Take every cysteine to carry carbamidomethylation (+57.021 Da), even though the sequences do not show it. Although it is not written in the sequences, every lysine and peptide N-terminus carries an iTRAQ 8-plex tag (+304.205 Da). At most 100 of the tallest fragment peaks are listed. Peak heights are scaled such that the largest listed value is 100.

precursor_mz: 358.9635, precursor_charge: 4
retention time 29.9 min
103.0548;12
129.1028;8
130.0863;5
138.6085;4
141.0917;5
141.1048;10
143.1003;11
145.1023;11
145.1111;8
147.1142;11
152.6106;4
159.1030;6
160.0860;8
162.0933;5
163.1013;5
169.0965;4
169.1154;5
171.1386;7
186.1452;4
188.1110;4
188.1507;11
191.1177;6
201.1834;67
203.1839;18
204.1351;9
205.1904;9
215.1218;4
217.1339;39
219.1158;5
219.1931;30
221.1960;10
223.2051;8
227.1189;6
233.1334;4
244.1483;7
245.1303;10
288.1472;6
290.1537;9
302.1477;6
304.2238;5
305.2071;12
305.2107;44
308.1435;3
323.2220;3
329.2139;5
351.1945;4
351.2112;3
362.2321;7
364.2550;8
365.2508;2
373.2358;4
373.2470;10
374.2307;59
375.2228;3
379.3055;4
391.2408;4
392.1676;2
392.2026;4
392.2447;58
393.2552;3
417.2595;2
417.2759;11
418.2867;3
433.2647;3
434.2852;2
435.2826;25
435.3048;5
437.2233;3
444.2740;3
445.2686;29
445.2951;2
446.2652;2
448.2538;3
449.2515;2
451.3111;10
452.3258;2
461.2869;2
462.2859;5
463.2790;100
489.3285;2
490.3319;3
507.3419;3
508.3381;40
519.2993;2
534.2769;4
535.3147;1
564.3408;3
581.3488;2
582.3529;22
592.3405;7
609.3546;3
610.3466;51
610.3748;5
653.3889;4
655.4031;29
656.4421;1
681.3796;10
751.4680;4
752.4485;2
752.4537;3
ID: SAFAPFGK, probability 99%
Modified residues: only the fixed ones | Formula: C54[13C]14H105N15[15N]2O16 | Precursor mass error: -6.0 ppm | Cleavages seen: 7 of 7 | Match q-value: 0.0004 | Source protein: Nucleolysin TIAR (Tial1, P70318) | Location: 132-139 | Observed mass: 1431.825 Da | Residues the ladder does not order: none
Peaks accounted for: 302.1477: int(PFG), 305.2107: cleaved tag, 364.2550: a1, 392.2447: b1, 434.2852: y1-NH3, 435.2826: a2, 445.2686: b2-H2O, 451.3111: y1, 463.2790: b2, 508.3381: y2, 582.3529: a3, 592.3405: b3-H2O, 610.3466: b3, 653.3889: a4, 655.4031: y3, 681.3796: b4, 752.4537: y4

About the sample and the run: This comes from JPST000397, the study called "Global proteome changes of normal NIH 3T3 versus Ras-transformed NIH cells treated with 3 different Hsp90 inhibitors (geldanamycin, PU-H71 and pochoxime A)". The material is from Mus musculus. Sample conditions: material: cultured fibroblast cells; time: 24 h treatment; medium: DMEM with 10% fetal bovine serum; mixed in run: normal NIH-3T3 and Ras-transformed NIH-3T3 cells treated with vehicle (DMSO), geldanamycin, PU-H71 or pochoxime A. Peptides were generated by digestion with trypsin. Data were collected on TripleTOF 5600.